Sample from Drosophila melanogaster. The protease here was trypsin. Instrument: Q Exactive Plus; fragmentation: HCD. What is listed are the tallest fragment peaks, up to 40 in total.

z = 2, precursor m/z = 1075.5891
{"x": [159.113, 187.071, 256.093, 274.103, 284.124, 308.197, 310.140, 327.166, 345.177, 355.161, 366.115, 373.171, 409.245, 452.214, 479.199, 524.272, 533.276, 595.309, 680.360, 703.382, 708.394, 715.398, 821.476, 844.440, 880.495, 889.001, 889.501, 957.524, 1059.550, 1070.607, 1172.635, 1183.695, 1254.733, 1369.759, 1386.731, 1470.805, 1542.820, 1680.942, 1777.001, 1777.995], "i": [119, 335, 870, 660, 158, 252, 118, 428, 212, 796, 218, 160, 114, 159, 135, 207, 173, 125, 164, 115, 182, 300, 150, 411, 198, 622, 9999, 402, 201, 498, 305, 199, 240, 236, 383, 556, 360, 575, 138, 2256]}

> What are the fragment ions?
b2 187.071
b3-H2O 256.093
b3 274.103
internal-PPI 308.197
a4 345.177
b4-H2O 355.161
b4 373.171
internal-PPIT 409.245
b5-H2O 452.214
internal-PPITD 524.272
internal-PPITDA 595.309
b7 680.360
y7 715.398
y8 844.440
y17-H2O^2 880.495
y17^2 889.501
y9 957.524
y10 1070.607
y11 1183.695
y12 1254.733
y13 1369.759
y14 1470.805
y16 1680.942
y17 1777.995

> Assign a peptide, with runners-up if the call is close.
GESVPPITDAILLESATSLAR(+10), probability 99%

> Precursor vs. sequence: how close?
By calculation the m/z is 1075.5826, which means an error of +6.1 ppm.

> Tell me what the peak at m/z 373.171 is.
m/z 373.171 is assigned as b4, that is, the first 4 residues (GESV), charge 1+.

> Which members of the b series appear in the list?
b2, b3, b4 and b7.